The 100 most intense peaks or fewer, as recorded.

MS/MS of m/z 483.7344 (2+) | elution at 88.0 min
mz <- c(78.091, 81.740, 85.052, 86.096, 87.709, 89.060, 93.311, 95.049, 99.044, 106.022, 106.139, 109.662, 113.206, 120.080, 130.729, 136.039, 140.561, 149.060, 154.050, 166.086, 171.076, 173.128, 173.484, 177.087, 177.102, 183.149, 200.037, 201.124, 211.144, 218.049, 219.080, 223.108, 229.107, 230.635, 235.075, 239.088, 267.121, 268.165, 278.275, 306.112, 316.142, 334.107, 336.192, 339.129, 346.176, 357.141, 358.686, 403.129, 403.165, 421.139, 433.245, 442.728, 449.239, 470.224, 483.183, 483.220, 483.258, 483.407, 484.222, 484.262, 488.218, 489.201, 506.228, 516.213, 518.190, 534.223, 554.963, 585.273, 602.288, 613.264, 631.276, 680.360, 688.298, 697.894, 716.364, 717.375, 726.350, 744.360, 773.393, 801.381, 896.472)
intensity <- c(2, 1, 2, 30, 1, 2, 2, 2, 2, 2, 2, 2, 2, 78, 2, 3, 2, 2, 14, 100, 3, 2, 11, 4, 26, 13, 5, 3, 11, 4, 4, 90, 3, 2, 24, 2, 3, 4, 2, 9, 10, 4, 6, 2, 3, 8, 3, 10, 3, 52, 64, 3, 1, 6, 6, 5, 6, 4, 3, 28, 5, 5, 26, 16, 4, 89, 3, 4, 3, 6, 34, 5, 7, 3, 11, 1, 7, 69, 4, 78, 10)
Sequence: SM(ox)ADIPLGF
P(correct): 0.99
Other possibilities: -
Modifications: oxidation on M2; Molecular formula: C43H67N9O14S; Mass error: +1.5 ppm; Intensity explained: 79%; Source protein: 60S ribosome subunit biogenesis protein NIP7 homolog (NIP7, Q9Y221)
Fragment matches:
166.086	y1
223.108	y2
534.223	b5
801.381	b8
120.080	imm F
744.360	b7
433.245	y4
421.139	b4
631.276	b6
86.096	imm L/I
506.228	a5
235.075	b2
516.213	b5-H2O
183.149	int IP-CO
716.364	a7
211.144	int IP
403.129	b4-H2O
306.112	b3
357.141	b4-CH4SO
726.350	b7-H2O
470.224	b5-CH4SO
336.192	y3
613.264	b6-H2O
680.360	b7-CH4SO
219.080	int M(ox)A
268.165	int PLG
334.107	int M(ox)AD
171.076	b2-CH4SO

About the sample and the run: Species: Homo sapiens. Recorded for this sample: run type: fraction series; strain: SK-N-MC expressing HLA-A*02:01; material: cells; health: Ewing sarcoma; treatment: untreated; extract: HLA class I peptides (bb7.2 immunoprecipitation); fraction: 2. Protease: none. What were the spectra measured on? Orbitrap Fusion.